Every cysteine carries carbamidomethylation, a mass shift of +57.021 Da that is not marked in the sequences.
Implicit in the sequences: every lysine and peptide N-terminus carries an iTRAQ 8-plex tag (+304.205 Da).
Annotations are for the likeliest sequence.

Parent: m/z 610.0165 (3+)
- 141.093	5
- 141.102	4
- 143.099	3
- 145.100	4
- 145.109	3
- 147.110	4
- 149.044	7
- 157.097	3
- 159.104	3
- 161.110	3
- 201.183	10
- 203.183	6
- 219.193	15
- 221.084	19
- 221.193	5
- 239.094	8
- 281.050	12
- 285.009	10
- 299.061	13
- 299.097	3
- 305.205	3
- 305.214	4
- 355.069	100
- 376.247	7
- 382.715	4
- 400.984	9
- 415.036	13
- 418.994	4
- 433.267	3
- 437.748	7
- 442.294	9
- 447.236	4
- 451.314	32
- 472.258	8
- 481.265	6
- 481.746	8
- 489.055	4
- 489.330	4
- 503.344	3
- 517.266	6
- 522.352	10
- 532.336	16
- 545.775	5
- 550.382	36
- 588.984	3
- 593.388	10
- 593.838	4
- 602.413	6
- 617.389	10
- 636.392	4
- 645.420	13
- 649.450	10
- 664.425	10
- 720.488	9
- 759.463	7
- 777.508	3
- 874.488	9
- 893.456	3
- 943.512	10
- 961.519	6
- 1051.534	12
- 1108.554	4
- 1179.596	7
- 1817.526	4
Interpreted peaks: 451.31 is y1+, 550.38 is y2+, 649.45 is y3+, 720.49 is y4+, 376.25 is b1+, 433.27 is b2+, 532.34 is b3+, 645.42 is b4+, 759.46 is b5+, 874.49 is b6+, 961.52 is b7+, 1108.55 is b8+, 1179.60 is b9+, 943.51 is b7-H2O+, 305.21 is intact tag
Suggested sequence: AGVLNDSM(+15.99)AVVK 99%
Elemental formula: C65[13C]14H138N20[15N]2O24S
Intensity explained: 30%
Bond coverage: 11 of 11

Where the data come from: Species of origin: Phaeodactylum tricornutum. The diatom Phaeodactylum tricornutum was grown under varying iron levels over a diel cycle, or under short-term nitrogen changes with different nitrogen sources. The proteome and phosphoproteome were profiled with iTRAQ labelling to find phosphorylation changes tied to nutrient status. Measured on LTQ Orbitrap Velos.